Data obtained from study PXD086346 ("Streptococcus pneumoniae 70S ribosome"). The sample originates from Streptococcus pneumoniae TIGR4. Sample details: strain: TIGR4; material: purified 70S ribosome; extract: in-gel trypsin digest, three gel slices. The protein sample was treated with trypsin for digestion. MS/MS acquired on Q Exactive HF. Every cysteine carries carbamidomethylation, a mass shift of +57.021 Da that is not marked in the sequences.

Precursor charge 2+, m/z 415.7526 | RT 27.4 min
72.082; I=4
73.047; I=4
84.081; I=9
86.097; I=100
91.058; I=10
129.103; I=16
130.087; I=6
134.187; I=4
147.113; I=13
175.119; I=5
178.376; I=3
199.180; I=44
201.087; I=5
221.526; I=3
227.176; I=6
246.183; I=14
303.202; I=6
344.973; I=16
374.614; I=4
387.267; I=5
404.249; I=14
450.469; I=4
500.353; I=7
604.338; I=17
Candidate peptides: {"IIAETGVK": "very high"}
PTMs: none
Formula: C37H67N9O12
Monoisotopic mass: 829.4909 Da
Precursor mass error: -0.3 ppm
Cleavages seen: 5 of 7
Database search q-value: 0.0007
Protein's organism: Streptococcus pneumoniae
Measured neutral mass: 829.491 Da
Residues whose order the peaks leave open: A3-E4
Fragment matches:
86.097: imm. L/I
199.180: a2
604.338: y6
129.103: y1-H2O
246.183: y2
404.249: y4
147.113: y1
84.081: imm. K-NH3
303.202: y3
130.087: y1-NH3
227.176: b2
201.087: int AE
72.082: imm. V